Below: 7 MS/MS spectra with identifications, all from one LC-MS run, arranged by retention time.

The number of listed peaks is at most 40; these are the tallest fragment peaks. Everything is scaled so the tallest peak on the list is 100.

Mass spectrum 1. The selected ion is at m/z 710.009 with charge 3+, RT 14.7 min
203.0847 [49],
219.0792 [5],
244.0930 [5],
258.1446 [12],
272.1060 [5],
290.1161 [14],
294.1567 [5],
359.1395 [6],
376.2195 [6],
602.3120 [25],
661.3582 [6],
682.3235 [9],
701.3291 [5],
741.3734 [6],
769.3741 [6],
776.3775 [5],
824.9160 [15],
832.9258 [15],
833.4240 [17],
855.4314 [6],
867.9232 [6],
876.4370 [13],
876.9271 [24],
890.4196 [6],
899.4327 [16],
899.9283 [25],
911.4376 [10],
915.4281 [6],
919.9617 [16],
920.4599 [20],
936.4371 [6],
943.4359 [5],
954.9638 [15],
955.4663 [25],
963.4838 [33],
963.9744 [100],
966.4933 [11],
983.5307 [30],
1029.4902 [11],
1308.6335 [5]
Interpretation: AMSSSPGRENQPQRPETQK
P(correct): 90%
Protein match: Uncharacterized protein (LMXM_13_0850, E9APA9)
Peak identities:
203.0847 [49] b2,
219.0792 [5] internal MS,
244.0930 [5] internal EN,
258.1446 [12] y2-17,
272.1060 [5] b3-18,
290.1161 [14] b3,
294.1567 [5] ?,
359.1395 [6] b4-18,
376.2195 [6] y3,
602.3120 [25] y5,
661.3582 [6] ?,
682.3235 [9] internal PGRENQ,
701.3291 [5] ?,
741.3734 [6] ?,
769.3741 [6] ?,
776.3775 [5] ?,
824.9160 [15] ?,
832.9258 [15] y14^2+,
833.4240 [17] y14^2+ 13C,
855.4314 [6] ?,
867.9232 [6] y15-17^2+,
876.4370 [13] y15^2+,
876.9271 [24] ?,
890.4196 [6] ?,
899.4327 [16] ?,
899.9283 [25] ?,
911.4376 [10] y16-17^2+,
915.4281 [6] ?,
919.9617 [16] y16^2+,
920.4599 [20] y16^2+ 13C,
936.4371 [6] ?,
943.4359 [5] ?,
954.9638 [15] y17-17^2+,
955.4663 [25] y17-17^2+ 13C,
963.4838 [33] y17^2+,
963.9744 [100] ?,
966.4933 [11] y8-17,
983.5307 [30] y8,
1029.4902 [11] ?,
1308.6335 [5] ?

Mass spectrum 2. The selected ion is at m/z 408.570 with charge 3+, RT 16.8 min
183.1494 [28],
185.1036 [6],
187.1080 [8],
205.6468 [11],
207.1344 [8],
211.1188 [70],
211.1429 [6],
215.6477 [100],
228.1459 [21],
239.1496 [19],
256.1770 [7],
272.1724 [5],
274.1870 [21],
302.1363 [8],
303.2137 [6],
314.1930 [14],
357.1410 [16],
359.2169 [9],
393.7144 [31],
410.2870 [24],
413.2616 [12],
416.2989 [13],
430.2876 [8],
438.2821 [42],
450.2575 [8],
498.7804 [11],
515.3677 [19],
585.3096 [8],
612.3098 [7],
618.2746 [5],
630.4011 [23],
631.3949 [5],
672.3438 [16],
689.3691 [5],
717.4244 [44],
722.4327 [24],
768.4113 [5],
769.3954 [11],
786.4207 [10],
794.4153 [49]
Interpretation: ARPLPSGDVRR
P(correct): 99%
Protein match: C2 domain-containing protein (LMXM_14_1440, E9APZ2)
Peak identities:
183.1494 [28] internal PL-28,
185.1036 [6] ?,
187.1080 [8] ?,
205.6468 [11] ?,
207.1344 [8] y3-17^2+,
211.1188 [70] b2-17,
211.1429 [6] internal PL,
215.6477 [100] y3^2+,
228.1459 [21] b2,
239.1496 [19] ?,
256.1770 [7] internal VR,
272.1724 [5] ?,
274.1870 [21] ?,
302.1363 [8] ?,
303.2137 [6] ?,
314.1930 [14] y2-17,
357.1410 [16] internal PSGD,
359.2169 [9] ?,
393.7144 [31] y7^2+,
410.2870 [24] a4,
413.2616 [12] y3-17,
416.2989 [13] ?,
430.2876 [8] y3,
438.2821 [42] b4,
450.2575 [8] y8^2+,
498.7804 [11] y9^2+,
515.3677 [19] ?,
585.3096 [8] y5-17,
612.3098 [7] internal PSGDVR,
618.2746 [5] ?,
630.4011 [23] ?,
631.3949 [5] ?,
672.3438 [16] y6-17,
689.3691 [5] y6,
717.4244 [44] ?,
722.4327 [24] ?,
768.4113 [5] y7-18,
769.3954 [11] y7-17,
786.4207 [10] y7,
794.4153 [49] b8

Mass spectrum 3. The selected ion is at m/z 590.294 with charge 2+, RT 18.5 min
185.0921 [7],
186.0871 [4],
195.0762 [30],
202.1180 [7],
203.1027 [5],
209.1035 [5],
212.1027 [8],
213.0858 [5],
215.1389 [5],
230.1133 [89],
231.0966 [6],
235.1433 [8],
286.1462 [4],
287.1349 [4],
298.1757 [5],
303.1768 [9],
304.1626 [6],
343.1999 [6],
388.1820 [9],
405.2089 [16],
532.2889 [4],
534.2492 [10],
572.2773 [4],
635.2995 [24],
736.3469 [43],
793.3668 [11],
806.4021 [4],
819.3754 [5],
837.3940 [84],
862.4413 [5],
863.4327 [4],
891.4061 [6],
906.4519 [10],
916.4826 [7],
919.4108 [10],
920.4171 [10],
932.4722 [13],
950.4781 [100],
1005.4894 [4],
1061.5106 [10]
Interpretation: TQLTTTETER
P(correct): 99%
Protein match: Uncharacterized protein (LMXM_36_5340, E9ATW8)
Peak identities:
185.0921 [7] internal TT-18,
186.0871 [4] ?,
195.0762 [30] ?,
202.1180 [7] a2,
203.1027 [5] internal TT,
209.1035 [5] ?,
212.1027 [8] b2-18,
213.0858 [5] b2-17,
215.1389 [5] internal LT,
230.1133 [89] b2,
231.0966 [6] internal TE,
235.1433 [8] ?,
286.1462 [4] ?,
287.1349 [4] y2-17,
298.1757 [5] ?,
303.1768 [9] ?,
304.1626 [6] y2,
343.1999 [6] b3,
388.1820 [9] y3-17,
405.2089 [16] y3,
532.2889 [4] ?,
534.2492 [10] y4,
572.2773 [4] ?,
635.2995 [24] y5,
736.3469 [43] y6,
793.3668 [11] ?,
806.4021 [4] ?,
819.3754 [5] ?,
837.3940 [84] y7,
862.4413 [5] ?,
863.4327 [4] ?,
891.4061 [6] ?,
906.4519 [10] ?,
916.4826 [7] ?,
919.4108 [10] ?,
920.4171 [10] ?,
932.4722 [13] y8-18,
950.4781 [100] y8,
1005.4894 [4] ?,
1061.5106 [10] y9-17

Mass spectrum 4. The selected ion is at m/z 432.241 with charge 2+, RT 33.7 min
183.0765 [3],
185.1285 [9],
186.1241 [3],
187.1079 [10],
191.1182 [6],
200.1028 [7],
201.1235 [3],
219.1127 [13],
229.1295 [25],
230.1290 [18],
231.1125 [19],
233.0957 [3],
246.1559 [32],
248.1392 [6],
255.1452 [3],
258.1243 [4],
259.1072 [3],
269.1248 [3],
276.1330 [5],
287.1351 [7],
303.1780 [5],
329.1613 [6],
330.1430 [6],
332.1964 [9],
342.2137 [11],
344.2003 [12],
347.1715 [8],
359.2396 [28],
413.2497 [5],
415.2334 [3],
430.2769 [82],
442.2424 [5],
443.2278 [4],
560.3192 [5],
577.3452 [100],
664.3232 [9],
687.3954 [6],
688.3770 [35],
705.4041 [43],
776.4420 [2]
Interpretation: SAQFALAR
P(correct): 99%
Protein match: Uncharacterized protein (LMXM_09_1110, E9AMW2)
Peak identities:
183.0765 [3] ?,
185.1285 [9] internal AL,
186.1241 [3] ?,
187.1079 [10] ?,
191.1182 [6] internal FA-28,
200.1028 [7] internal AQ,
201.1235 [3] ?,
219.1127 [13] internal FA,
229.1295 [25] y2-17,
230.1290 [18] ?,
231.1125 [19] ?,
233.0957 [3] ?,
246.1559 [32] y2,
248.1392 [6] internal QF-28,
255.1452 [3] ?,
258.1243 [4] ?,
259.1072 [3] ?,
269.1248 [3] b3-18,
276.1330 [5] internal QF,
287.1351 [7] b3,
303.1780 [5] ?,
329.1613 [6] ?,
330.1430 [6] ?,
332.1964 [9] internal FAL,
342.2137 [11] y3-17,
344.2003 [12] ?,
347.1715 [8] internal AQF,
359.2396 [28] y3,
413.2497 [5] y4-17,
415.2334 [3] ?,
430.2769 [82] y4,
442.2424 [5] ?,
443.2278 [4] ?,
560.3192 [5] y5-17,
577.3452 [100] y5,
664.3232 [9] ?,
687.3954 [6] ?,
688.3770 [35] y6-17,
705.4041 [43] y6,
776.4420 [2] y7

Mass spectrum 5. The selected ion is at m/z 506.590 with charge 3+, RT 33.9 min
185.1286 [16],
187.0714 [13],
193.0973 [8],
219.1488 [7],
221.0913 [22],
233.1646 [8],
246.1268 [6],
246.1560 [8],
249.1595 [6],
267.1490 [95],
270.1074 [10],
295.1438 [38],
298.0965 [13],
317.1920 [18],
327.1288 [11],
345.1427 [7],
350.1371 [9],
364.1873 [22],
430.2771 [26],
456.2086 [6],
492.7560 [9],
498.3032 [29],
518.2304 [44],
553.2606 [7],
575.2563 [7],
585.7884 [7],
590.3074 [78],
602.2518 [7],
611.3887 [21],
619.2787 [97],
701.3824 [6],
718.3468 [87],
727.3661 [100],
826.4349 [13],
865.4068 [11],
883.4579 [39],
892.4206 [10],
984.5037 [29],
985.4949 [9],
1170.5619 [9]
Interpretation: ALYGETGVHC(cam)LAAR
P(correct): 99%
Protein match: I/6 autoantigen-like protein (LMXM_22_1460, E9AVX8)
Peak identities:
185.1286 [16] b2,
187.0714 [13] ?,
193.0973 [8] ?,
219.1488 [7] ?,
221.0913 [22] ?,
233.1646 [8] ?,
246.1268 [6] ?,
246.1560 [8] y2,
249.1595 [6] ?,
267.1490 [95] ?,
270.1074 [10] ?,
295.1438 [38] ?,
298.0965 [13] ?,
317.1920 [18] y3,
327.1288 [11] ?,
345.1427 [7] internal GETG,
350.1371 [9] internal YGE,
364.1873 [22] y6^2+,
430.2771 [26] y4,
456.2086 [6] ?,
492.7560 [9] y9^2+,
498.3032 [29] ?,
518.2304 [44] ?,
553.2606 [7] ?,
575.2563 [7] ?,
585.7884 [7] y11^2+,
590.3074 [78] y5,
602.2518 [7] ?,
611.3887 [21] ?,
619.2787 [97] ?,
701.3824 [6] ?,
718.3468 [87] ?,
727.3661 [100] y6,
826.4349 [13] y7,
865.4068 [11] ?,
883.4579 [39] y8,
892.4206 [10] ?,
984.5037 [29] y9,
985.4949 [9] ?,
1170.5619 [9] y11

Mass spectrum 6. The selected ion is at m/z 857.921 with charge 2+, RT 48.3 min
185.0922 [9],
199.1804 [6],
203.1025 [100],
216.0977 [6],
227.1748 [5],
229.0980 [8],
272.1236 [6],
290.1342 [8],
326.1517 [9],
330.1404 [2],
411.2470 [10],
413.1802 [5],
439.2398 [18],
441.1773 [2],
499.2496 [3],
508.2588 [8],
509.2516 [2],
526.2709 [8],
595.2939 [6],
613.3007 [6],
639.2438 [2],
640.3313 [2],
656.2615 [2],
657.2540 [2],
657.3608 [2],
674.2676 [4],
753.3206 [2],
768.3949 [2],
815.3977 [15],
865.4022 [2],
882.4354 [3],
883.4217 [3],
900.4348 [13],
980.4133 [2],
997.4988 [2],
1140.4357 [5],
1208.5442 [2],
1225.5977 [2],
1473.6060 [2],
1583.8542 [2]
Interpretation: LLTNNTQDPPMISSPS
P(correct): 90%
Protein match: Uncharacterized protein (LMXM_13_1050, E9APC9)
Peak identities:
185.0922 [9] y2-18,
199.1804 [6] a2,
203.1025 [100] y2,
216.0977 [6] internal TN,
227.1748 [5] b2,
229.0980 [8] ?,
272.1236 [6] y3-18,
290.1342 [8] y3,
326.1517 [9] internal PPM,
330.1404 [2] internal TNN,
411.2470 [10] ?,
413.1802 [5] ?,
439.2398 [18] internal PPMI,
441.1773 [2] internal DPPM,
499.2496 [3] ?,
508.2588 [8] ?,
509.2516 [2] ?,
526.2709 [8] internal PPMIS,
595.2939 [6] ?,
613.3007 [6] internal PPMISS,
639.2438 [2] ?,
640.3313 [2] b6-17,
656.2615 [2] ?,
657.2540 [2] ?,
657.3608 [2] b6,
674.2676 [4] ?,
753.3206 [2] ?,
768.3949 [2] b7-17,
815.3977 [15] y8,
865.4022 [2] ?,
882.4354 [3] b8-18,
883.4217 [3] b8-17,
900.4348 [13] b8,
980.4133 [2] ?,
997.4988 [2] b9,
1140.4357 [5] ?,
1208.5442 [2] b11-17,
1225.5977 [2] b11,
1473.6060 [2] ?,
1583.8542 [2] ?

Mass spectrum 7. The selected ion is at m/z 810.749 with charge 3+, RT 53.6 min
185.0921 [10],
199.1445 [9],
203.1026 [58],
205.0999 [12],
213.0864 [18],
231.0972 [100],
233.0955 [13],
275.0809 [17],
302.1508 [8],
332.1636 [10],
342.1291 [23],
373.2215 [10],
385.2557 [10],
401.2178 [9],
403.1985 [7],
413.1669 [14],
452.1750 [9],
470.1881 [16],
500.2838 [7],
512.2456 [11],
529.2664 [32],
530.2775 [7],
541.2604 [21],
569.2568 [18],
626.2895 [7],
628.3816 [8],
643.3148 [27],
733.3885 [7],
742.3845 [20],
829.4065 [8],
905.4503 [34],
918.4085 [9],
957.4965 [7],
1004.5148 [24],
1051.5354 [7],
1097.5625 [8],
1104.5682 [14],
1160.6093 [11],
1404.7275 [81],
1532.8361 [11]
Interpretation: TEVPDEAGVKPFGVVYVNPGAER
P(correct): 90%
Protein match: Paraflagellar rod component (LMXM_36_5870, E9AU22)
Peak identities:
185.0921 [10] ?,
199.1445 [9] internal VV,
203.1026 [58] a2,
205.0999 [12] ?,
213.0864 [18] b2-18,
231.0972 [100] b2,
233.0955 [13] ?,
275.0809 [17] ?,
302.1508 [8] internal PFG,
332.1636 [10] ?,
342.1291 [23] internal PDE,
373.2215 [10] internal KPF,
385.2557 [10] ?,
401.2178 [9] internal PFGV,
403.1985 [7] ?,
413.1669 [14] internal PDEA,
452.1750 [9] ?,
470.1881 [16] internal PDEAG,
500.2838 [7] internal PFGVV,
512.2456 [11] y5-17,
529.2664 [32] y5,
530.2775 [7] ?,
541.2604 [21] ?,
569.2568 [18] internal PDEAGV,
626.2895 [7] y6-17,
628.3816 [8] ?,
643.3148 [27] y6,
733.3885 [7] ?,
742.3845 [20] y7,
829.4065 [8] ?,
905.4503 [34] y8,
918.4085 [9] ?,
957.4965 [7] ?,
1004.5148 [24] y9,
1051.5354 [7] ?,
1097.5625 [8] ?,
1104.5682 [14] ?,
1160.6093 [11] y11,
1404.7275 [81] y13,
1532.8361 [11] y14

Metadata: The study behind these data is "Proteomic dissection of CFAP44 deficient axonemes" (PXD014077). The analysed material came from Leishmania mexicana MHOM/GT/2001/U1103. The study asks how loss of the axonemal protein CFAP44 changes the protein composition of the Leishmania mexicana flagellar axoneme. Flagellar skeletons were purified from CFAP44 knockout promastigotes and the parental Cas9 T7 line and compared by label-free quantitative proteomics. Conditions of this sample: strain: MHOM/GT/2001/U1103 Cas9 T7; material: flagellar skeletons (axonemes) of promastigotes; genotype: parental (Cas9 T7); extract: detergent- and salt-insoluble flagellar skeleton fraction. Proteins were subjected to digestion with trypsin. MS/MS on Q Exactive, fragmentation by HCD.